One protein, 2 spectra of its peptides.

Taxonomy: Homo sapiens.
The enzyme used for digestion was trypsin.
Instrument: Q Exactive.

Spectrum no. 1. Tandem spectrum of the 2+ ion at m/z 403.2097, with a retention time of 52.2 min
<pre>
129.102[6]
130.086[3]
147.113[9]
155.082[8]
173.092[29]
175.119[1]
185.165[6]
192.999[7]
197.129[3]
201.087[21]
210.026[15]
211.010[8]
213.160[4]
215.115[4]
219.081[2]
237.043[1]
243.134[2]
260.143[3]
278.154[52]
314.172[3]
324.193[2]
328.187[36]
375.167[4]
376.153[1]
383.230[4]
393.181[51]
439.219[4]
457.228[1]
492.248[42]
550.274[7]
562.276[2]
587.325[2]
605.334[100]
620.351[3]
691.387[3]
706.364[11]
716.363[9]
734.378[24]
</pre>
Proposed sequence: AQ[Deamidated]LVDMK
Estimated confidence: 0.99
Could also be: -
Interpreted peaks: {"129.102": "y1-H2O", "130.086": "y1-NH3", "147.113": "y1", "173.092": "a2", "185.165": "int(LV-CO)", "201.087": "b2", "213.160": "int(LV)", "243.134": "int(Q[Deamidated]L)", "260.143": "y2-H2O", "278.154": "y2", "314.172": "b3", "328.187": "int(LVD)", "375.167": "y3-H2O", "376.153": "y3-NH3", "393.181": "y3", "457.228": "int(Q[Deamidated]LVD)", "492.248": "y4", "587.325": "y5-H2O", "605.334": "y5", "716.363": "y6-H2O", "734.378": "y6"}

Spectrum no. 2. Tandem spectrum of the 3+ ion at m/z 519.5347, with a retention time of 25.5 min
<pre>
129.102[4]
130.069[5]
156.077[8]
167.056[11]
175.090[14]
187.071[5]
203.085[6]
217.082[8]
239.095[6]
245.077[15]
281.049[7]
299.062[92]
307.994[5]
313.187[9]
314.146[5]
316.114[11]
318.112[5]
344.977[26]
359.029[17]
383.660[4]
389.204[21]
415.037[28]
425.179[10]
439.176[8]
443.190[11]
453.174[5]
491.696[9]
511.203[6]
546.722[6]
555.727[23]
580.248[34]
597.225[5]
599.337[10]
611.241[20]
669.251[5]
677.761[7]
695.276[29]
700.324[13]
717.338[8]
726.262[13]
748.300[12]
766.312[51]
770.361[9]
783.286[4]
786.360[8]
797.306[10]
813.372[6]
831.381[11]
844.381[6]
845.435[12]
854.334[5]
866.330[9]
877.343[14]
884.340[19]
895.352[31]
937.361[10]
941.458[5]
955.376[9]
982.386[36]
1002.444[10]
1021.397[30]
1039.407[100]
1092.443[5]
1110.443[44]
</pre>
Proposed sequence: MADEAGSEADHEGTH
Estimated confidence: 0.99
Could also be: -
Interpreted peaks: {"156.077": "y1", "175.090": "a2", "187.071": "int(AD)", "203.085": "b2", "217.082": "int(SE)", "245.077": "int(DE)", "314.146": "y3", "316.114": "int(ADE)", "318.112": "b3", "383.660": "y7++", "425.179": "y4-H2O", "439.176": "y8-H2O++", "443.190": "y4", "453.174": "int(EADH)", "491.696": "y9++", "511.203": "y10-H2O++", "546.722": "y11-H2O++", "555.727": "y11++", "580.248": "y5", "611.241": "y12-H2O++", "677.761": "y13++", "695.276": "y6", "748.300": "y7-H2O", "766.312": "y7", "877.343": "y8-H2O", "895.352": "y8", "982.386": "y9", "1021.397": "y10-H2O", "1039.407": "y10", "1092.443": "y11-H2O", "1110.443": "y11"}

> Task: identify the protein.
Fibrinogen alpha chain (FGA, P02671).

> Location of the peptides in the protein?
AQLVDMK (161-167), MADEAGSEADHEGTH (603-617).

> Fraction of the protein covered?
Of 866 residues, they cover 22 (3%).